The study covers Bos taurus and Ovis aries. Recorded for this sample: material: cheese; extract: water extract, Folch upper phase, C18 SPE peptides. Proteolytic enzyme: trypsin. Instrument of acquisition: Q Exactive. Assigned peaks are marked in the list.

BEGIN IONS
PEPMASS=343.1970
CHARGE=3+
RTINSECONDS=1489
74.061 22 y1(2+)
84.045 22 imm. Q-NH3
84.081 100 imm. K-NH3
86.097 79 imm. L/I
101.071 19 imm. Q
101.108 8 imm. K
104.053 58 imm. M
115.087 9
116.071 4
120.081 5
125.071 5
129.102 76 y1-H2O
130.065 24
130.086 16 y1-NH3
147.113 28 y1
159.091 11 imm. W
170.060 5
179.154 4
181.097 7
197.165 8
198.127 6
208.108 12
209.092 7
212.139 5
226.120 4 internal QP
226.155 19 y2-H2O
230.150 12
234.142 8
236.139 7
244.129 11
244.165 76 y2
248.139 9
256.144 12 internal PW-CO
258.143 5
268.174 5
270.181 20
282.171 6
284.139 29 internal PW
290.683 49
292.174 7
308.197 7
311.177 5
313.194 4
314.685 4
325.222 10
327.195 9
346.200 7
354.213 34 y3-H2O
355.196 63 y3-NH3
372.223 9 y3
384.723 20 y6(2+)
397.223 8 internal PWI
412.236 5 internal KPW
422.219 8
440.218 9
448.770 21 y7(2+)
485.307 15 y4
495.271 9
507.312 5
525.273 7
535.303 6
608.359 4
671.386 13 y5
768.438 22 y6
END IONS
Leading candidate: MKPWIQPK (99%)
Modified residues: none; Calculated monoisotopic mass: 1026.5685 Da; Matched intensity: 70%; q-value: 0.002; Taxon: Bos taurus; Specificity: one end was not made by the enzyme